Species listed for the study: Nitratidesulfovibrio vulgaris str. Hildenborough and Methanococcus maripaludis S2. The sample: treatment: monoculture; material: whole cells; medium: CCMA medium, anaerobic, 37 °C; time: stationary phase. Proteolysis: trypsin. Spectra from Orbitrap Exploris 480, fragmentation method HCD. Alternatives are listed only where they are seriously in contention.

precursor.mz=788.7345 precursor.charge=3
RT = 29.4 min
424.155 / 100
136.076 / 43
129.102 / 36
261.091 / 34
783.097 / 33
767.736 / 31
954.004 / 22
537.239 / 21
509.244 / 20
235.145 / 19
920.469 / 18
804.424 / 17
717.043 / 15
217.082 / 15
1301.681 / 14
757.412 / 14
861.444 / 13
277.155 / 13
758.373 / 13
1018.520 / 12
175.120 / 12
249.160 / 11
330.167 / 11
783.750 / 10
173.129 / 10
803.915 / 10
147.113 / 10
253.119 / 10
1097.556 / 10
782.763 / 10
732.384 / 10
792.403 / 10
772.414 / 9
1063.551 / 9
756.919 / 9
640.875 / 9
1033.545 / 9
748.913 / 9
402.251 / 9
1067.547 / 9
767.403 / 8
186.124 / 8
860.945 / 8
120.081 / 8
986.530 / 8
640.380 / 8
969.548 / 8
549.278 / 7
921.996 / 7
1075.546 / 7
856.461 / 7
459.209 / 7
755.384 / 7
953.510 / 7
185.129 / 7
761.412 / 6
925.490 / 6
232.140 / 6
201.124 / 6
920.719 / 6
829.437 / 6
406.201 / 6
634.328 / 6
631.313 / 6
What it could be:
1. TDLEGKNPLEYALQDM[Oxidation]KGIGR (prob. 99%)
PTMs: oxidation on M16 | Chemical formula: C101H166N28O35S | Theoretical neutral mass: 2363.1791 Da | Error: +1.1 ppm | Matched intensity: 29% | Bond coverage: 13 of 20 | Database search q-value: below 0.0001 | From protein: Small ribosomal subunit protein uS13 (rps13, Q6LXN1) | Residues: 15-35 | Measured neutral mass: 2363.182 Da | Order taken from the database: T1-D2, G5-K6, L9-E10, Y11-A12, D15-K17, G18-I19
Interpreted peaks:
136.076,immonium Y
175.120,y1
217.082,b2
232.140,y2
330.167,b3
402.251,y4
406.201,internal LEY
459.209,b4
549.278,b10²⁺
634.328,y11²⁺
755.384,y13²⁺
758.373,b7
767.403,p-CH4SO³⁺
792.403,y7
803.915,y14²⁺
856.461,y8-CH4SO
860.945,y15²⁺
861.444,y15²⁺ iso1
920.469,y8
953.510,y17²⁺
969.548,y9-CH4SO
1033.545,y9
1097.556,b10